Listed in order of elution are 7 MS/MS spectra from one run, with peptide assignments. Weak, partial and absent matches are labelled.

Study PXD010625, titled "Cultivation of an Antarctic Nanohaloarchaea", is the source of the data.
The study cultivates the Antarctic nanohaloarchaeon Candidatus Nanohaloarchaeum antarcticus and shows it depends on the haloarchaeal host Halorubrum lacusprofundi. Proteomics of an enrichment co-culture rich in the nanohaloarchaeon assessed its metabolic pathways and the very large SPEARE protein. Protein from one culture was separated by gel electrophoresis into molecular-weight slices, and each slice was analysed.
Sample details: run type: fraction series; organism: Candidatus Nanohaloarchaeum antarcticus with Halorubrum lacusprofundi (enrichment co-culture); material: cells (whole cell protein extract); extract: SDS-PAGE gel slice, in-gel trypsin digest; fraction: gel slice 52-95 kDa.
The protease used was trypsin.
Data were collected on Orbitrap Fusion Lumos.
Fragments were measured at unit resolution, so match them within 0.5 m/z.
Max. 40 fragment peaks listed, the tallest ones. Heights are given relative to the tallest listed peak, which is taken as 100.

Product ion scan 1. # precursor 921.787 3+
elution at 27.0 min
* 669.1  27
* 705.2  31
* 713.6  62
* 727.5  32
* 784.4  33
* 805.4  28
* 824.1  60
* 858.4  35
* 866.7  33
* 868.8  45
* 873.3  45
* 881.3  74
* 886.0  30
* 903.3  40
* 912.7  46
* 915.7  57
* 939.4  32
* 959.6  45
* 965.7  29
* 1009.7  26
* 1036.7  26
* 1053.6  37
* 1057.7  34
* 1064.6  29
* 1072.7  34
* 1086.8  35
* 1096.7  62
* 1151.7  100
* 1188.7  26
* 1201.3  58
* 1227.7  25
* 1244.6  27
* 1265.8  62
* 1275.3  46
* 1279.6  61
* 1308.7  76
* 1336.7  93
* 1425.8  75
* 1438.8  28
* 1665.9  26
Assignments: y6 = 727.5, y7 +M = 858.4, y8 +T = 959.6, y9 +H = 1096.7, y10 +M = 1227.7, y12 +PT = 1425.8, y12 2+ = 713.6, y23 2+ = 1275.3, b9 = 965.7, b10 +A = 1036.7, b11 +D = 1151.7, b12 +N = 1265.8, b13 +A = 1336.7, b13 2+ = 669.1, b16 +PTM = 1665.9, b20 2+ = 1086.8, b23 2+ +IDS = 1244.6
Putative IDs:
#1 VIAEARPEVADNAPTMHTMHIDSQK as its M+2 isotope (prob. 0.99)
Elemental formula: C116H189N35O39S2
Cleavages seen: 13 of 24

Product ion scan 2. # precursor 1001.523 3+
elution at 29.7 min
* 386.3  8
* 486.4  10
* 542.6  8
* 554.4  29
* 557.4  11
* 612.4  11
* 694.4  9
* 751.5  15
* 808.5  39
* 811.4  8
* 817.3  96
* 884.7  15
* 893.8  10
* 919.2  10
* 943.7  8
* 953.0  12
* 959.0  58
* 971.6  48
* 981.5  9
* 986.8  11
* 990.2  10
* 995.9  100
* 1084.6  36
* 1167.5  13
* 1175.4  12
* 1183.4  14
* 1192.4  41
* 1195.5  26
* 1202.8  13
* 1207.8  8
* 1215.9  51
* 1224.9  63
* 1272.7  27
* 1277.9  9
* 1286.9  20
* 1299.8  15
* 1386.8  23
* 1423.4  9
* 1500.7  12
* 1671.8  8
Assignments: y4 = 386.3, y6 +PA = 554.4, y22 2+ = 1195.5, y27 2+ = 1423.4, b6 = 612.4, b21 2+ = 1167.5, b22 2+ +D = 1224.9, y27-NH3 3+ = 943.7, b22-H2O 2+ = 1215.9, b24-H2O 2+ = 1299.8
Putative IDs:
#1 RLVAGDFEREGNLTTGIYRPSDPAPAAK as its M+1 isotope (prob. 0.60)
#2 something unlisted (prob. 0.40)

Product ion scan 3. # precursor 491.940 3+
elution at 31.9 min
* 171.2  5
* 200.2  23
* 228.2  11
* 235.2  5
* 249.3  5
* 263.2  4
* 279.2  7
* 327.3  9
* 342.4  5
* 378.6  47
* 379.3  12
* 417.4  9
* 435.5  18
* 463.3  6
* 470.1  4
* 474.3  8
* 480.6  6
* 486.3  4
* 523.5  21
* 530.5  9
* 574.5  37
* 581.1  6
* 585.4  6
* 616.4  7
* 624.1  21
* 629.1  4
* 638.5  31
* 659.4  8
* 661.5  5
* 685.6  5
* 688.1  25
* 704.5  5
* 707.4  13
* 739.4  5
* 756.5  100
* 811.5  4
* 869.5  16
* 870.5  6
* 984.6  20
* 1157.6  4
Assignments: y3 +GK[+57.0215]R = 417.4, y4 +I = 530.5, y5 +E = 659.4, y6 +P = 756.5, y6 2+ = 378.6, y7 +I = 869.5, y7 2+ = 435.5, y8 +D = 984.6, y9 2+ +Y = 574.5, y10 2+ +V = 624.1, b2 +NL = 228.2, b3 +V = 327.3, y6-NH3 = 739.4, a2 = 200.2, y7 isotope = 870.5
Putative IDs:
#1 NLVYDIPEIGK[+57.0215]R (prob. 0.65)
#2 something unlisted (prob. 0.35)

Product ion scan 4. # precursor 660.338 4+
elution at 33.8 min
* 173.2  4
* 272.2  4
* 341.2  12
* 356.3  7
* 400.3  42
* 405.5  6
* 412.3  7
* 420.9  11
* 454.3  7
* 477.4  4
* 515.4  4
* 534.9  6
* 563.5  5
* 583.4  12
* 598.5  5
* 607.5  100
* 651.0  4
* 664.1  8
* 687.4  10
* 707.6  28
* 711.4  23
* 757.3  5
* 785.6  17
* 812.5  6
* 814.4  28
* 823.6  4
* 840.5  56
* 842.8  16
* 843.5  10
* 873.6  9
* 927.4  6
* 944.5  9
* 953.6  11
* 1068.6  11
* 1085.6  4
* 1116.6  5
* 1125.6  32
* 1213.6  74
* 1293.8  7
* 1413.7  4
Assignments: y3 +PRK = 400.3, y4 +D = 515.4, y6 +GD = 687.4, y7 +W = 873.6, y8 +A = 944.5, y10 +GD = 1116.6, y11 +P = 1213.6, y11 2+ = 607.5, y12 2+ +I = 664.1, y13 +S = 1413.7, y13 2+ = 707.6, y15 2+ +GV = 785.6, y16 2+ +D = 842.8, b3 +ALR = 341.2, b5 +EI = 583.4, b6 +Q = 711.4, b6 2+ = 356.3, b7 +E = 840.5, b7 2+ = 420.9, b8 +L = 953.6, b8 2+ = 477.4, b9 +D = 1068.6, b9 2+ = 534.9, b10 +G = 1125.6, b10 2+ = 563.5, y8-NH3 = 927.4, b12-H2O = 1293.8
Putative IDs:
#1 ALREIQELDGVSIPGDAWGDDPRK as its M+1 isotope (prob. 0.99)
Elemental formula: C114H181N33O39
Cleavages seen: 16 of 23
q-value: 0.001

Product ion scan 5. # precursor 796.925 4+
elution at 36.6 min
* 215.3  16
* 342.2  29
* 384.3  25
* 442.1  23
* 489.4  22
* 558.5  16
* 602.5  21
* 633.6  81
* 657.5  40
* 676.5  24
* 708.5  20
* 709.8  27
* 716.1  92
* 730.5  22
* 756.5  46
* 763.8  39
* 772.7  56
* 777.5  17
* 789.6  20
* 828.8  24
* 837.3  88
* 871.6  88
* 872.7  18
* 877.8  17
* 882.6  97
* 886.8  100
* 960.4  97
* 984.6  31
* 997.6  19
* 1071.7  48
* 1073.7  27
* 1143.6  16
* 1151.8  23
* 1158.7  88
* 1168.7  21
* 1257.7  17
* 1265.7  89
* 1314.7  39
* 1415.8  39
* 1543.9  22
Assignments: y6 = 657.5, y8 +PQ = 882.6, y8 2+ = 442.1, y9 +D = 997.6, y11 +GN = 1168.7, y12 +P = 1265.7, y12 2+ = 633.6, y14 2+ +VF = 756.5, b6 = 676.5, b7 +I = 789.6, b14 = 1543.9, b14 2+ = 772.7, b15 2+ +E = 837.3, b15 3+ = 558.5, b16 2+ +V = 886.8, b17 2+ +F = 960.4, b21 2+ = 1151.8, y3-NH3 = 342.2, b14-H2O 2+ = 763.8, b16-H2O 2+ = 877.8
Putative IDs:
#1 HRAPVDIKLVEGLDEVFPGNDPQLQGALR as its M+1 isotope (prob. 0.75)
#2 HRAPVDIKLVEGLDEVFPGN[+0.9840]DPQLQGALR (prob. 0.15)
A deamidated peptide is hard to tell from a heavier isotope of the unmodified one.

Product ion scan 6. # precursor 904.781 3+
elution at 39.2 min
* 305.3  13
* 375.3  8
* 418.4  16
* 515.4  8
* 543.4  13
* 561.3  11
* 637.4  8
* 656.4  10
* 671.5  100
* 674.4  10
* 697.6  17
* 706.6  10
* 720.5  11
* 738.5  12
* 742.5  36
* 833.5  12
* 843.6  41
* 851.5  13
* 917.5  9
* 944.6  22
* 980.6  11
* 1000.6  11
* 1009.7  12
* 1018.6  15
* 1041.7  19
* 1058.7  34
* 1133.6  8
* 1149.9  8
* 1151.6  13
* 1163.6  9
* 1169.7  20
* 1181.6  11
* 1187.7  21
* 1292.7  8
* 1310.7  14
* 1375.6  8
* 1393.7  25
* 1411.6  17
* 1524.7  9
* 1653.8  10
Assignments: y3 +TGK = 305.3, y4 +I = 418.4, y7 +PGV = 671.5, y8 +A = 742.5, y9 +T = 843.6, y10 +T = 944.6, y11 +N = 1058.7, y12 +E = 1187.7, b3 +EMN = 375.3, b4 +W = 561.3, b5 +I = 674.4, b7 +KD = 917.5, b8 +T = 1018.6, b9 +Y = 1181.6, b10 +E = 1310.7, b11 +T = 1411.6, b11 2+ = 706.6, b12 +L = 1524.7, b13 +E = 1653.8, y11-NH3 = 1041.7, b4-H2O = 543.4, b8-H2O = 1000.6, b9-H2O = 1163.6, b10-H2O = 1292.7, b11-H2O = 1393.7
Putative IDs:
#1 EMNWIKDTYETLENTTAPGVITGK as its M+1 isotope (prob. 0.99)
Elemental formula: C119H187N29O41S
Cleavages seen: 16 of 23
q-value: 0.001

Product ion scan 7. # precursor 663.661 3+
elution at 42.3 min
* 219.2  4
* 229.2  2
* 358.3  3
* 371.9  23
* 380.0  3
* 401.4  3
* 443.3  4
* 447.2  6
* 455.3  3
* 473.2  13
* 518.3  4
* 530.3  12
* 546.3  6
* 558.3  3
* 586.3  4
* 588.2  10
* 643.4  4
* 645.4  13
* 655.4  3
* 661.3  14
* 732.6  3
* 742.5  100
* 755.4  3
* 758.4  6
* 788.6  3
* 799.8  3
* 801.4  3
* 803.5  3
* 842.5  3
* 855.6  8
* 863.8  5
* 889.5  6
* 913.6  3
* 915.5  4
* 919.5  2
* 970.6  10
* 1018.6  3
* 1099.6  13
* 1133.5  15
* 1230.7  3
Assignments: y3 +LIR = 401.4, y4 +E = 530.3, y5 +D = 645.4, y6 +P = 742.5, y6 2+ = 371.9, y7 +I = 855.6, y8 +D = 970.6, y9 +E = 1099.6, y10 +M = 1230.7, b2 +FA = 219.2, b4 +LD = 447.2, b5 +V = 546.3, b6 +D = 661.3, b7 +P = 758.4, b8 +M = 889.5, b9 +E = 1018.6, b10 +D = 1133.5, y11-H2O 2+ = 655.4, b6-H2O = 643.4, b10-H2O 2+ = 558.3, a5 = 518.3
Putative IDs:
#1 FALDVDPMEDIPDELIR as its M+1 isotope (prob. 0.99)
Elemental formula: C88H138N20O30S
Cleavages seen: 12 of 16
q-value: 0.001